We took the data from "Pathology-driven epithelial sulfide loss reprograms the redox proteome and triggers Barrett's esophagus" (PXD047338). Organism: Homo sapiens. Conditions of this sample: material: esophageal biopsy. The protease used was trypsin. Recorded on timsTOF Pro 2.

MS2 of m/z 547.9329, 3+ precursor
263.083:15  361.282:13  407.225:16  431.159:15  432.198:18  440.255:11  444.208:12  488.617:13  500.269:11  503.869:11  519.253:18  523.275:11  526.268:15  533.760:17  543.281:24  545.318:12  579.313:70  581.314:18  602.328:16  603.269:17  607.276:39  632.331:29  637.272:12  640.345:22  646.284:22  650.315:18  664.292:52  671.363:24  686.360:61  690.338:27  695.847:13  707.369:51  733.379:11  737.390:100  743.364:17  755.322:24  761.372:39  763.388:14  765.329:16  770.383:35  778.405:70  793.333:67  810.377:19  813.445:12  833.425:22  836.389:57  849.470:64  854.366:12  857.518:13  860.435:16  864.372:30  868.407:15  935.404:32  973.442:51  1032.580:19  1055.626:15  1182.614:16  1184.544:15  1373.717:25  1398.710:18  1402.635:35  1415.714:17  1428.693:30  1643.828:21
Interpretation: KEEGYGEAAQFDGLK [confident, 99%]
Modified residues: none
Calculated mass: 1640.7682 Da
Error: +5.3 ppm
Explained intensity: 28%
Bonds covered: 7 of 14
Protein: Protein-arginine deiminase type-1 (PADI1, Q9ULC6)
Position in protein: 506-520
Species: Homo sapiens
Order not fixed by the main ion series: K1-G4, F11-K15
Ions assigned:
778.405	y7
579.313	y5
793.333	b7
664.292	b6
707.369	y6
607.276	b5
935.404	b9
864.372	b8
690.338	y6-NH3
646.284	b6-H2O
444.208	b4